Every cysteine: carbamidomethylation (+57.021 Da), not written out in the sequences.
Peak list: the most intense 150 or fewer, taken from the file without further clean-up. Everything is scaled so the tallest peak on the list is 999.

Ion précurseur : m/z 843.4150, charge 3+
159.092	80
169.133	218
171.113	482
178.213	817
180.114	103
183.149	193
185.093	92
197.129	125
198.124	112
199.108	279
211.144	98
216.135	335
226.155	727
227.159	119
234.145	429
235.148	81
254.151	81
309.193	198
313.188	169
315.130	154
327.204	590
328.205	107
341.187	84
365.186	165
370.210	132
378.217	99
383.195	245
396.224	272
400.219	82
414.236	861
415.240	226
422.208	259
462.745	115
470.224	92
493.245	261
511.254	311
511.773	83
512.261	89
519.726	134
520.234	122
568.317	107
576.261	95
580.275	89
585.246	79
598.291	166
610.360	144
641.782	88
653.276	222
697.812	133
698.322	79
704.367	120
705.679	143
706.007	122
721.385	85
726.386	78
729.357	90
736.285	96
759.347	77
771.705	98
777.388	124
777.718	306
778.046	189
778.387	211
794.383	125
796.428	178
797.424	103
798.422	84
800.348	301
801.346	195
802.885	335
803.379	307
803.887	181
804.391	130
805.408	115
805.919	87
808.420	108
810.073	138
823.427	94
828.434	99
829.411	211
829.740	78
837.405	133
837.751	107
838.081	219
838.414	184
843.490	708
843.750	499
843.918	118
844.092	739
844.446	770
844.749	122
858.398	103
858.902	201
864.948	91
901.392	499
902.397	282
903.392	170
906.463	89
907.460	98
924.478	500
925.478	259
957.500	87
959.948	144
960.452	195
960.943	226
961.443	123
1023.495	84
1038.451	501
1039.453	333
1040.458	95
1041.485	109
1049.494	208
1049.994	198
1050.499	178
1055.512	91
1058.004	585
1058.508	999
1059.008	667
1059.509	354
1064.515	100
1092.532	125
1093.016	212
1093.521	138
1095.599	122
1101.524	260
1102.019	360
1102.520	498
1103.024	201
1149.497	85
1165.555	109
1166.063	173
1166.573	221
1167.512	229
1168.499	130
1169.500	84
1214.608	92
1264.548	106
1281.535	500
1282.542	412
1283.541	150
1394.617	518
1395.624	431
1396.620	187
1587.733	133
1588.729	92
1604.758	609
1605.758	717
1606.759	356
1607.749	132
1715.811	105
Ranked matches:
1. TPKSPVGEQPILNEHTFCAGMSK, 0.99
Molecular formula: C109H174N30O35S2; Matched intensity: 72%; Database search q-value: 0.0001; Stretches of unproven order: T1-P2, P5-V6, G7-E8, P10-I11, N13-E14, S22-K23
Assigned peaks: 234.145 = y(2), 365.186 = y(3), 422.208 = y(4), 493.245 = y(5), 653.276 = y(6), 800.348 = y(7), 901.392 = y(8), 1038.451 = y(9), 519.726 = y(9) 2+, 1281.535 = y(11), 1394.617 = y(12), 697.812 = y(12) 2+, 1604.758 = y(14), 802.885 = y(14) 2+, 959.948 = y(17) 2+, 1058.004 = y(19) 2+, 1101.524 = y(20) 2+, 1165.555 = y(21) 2+, 777.388 = y(21) 3+, 199.108 = b(2), 327.204 = b(3), 414.236 = b(4), 610.360 = b(6), 796.428 = b(8), 924.478 = b(9), 462.745 = b(9) 2+, 864.948 = b(16) 2+, 216.135 = y(2)-H2O, 1149.497 = y(10)-H2O, 1587.733 = y(14)-NH3, 1715.811 = y(15)-NH3, 858.398 = y(15)-NH3 2+, 1049.494 = y(19)-NH3 2+, 1093.016 = y(20)-NH3 2+, 309.193 = b(3)-H2O, 396.224 = b(4)-H2O, 906.463 = b(9)-H2O, 907.460 = b(9)-NH3, 805.919 = b(15)-NH3 2+, 171.113 = a(2), 837.405 = precursor-H2O 3+, 837.751 = precursor-NH3 3+, 169.133 = int. PV-CO, 183.149 = int. PI-CO, 185.093 = int. SP, 197.129 = int. PV, 211.144 = int. PI, 226.155 = int. PK, 254.151 = int. PVG, 313.188 = int. PKS, 315.130 = int. GEQ, 383.195 = int. PVGE, 511.254 = int. PVGEQ, 227.159 = int. PK M+1, 235.148 = y(2) M+1, 328.205 = b(3) M+1, 415.240 = b(4) M+1, 512.261 = int. PVGEQ M+1, 777.718 = y(21) 3+ M+1, 778.046 = y(21) 3+ M+2, 778.387 = y(21) 3+ M+3, 797.424 = b(8) M+1, 798.422 = b(8) M+2, 801.346 = y(7) M+1, 803.379 = y(14) 2+ M+1, 803.887 = y(14) 2+ M+2, 804.391 = y(14) 2+ M+3, 838.081 = precursor-NH3 3+ M+1, 838.414 = precursor-NH3 3+ M+2, 858.902 = y(15)-NH3 2+ M+1, 902.397 = y(8) M+1, 925.478 = b(9) M+1, 960.452 = y(17) 2+ M+1, 1039.453 = y(9) M+1, 1040.458 = y(9) M+2, 1049.994 = y(19)-NH3 2+ M+1, 1050.499 = y(19)-NH3 2+ M+2, 1058.508 = y(19) 2+ M+1, 1059.008 = y(19) 2+ M+2, 1059.509 = y(19) 2+ M+3, 1093.521 = y(20)-NH3 2+ M+1, 1102.019 = y(20) 2+ M+1, 1102.520 = y(20) 2+ M+2, 1103.024 = y(20) 2+ M+3, 1166.063 = y(21) 2+ M+1, 1166.573 = y(21) 2+ M+2, 1282.542 = y(11) M+1, 1283.541 = y(11) M+2, 1395.624 = y(12) M+1, 1396.620 = y(12) M+2, 1588.729 = y(14)-NH3 M+1, 1605.758 = y(14) M+1, 1606.759 = y(14) M+2

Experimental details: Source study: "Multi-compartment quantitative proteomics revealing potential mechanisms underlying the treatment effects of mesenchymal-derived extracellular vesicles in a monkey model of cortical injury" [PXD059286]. Derived from Macaca mulatta. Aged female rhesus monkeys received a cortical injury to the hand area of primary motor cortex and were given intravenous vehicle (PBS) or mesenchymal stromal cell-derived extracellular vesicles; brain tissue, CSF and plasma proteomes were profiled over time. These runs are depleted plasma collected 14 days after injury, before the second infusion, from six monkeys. Sample conditions: material: depleted plasma; health: cortical injury of primary motor cortex; time: 14 days after injury (before second infusion). Digestion was done with trypsin. Spectra from Orbitrap Fusion Lumos, fragmentation method HCD.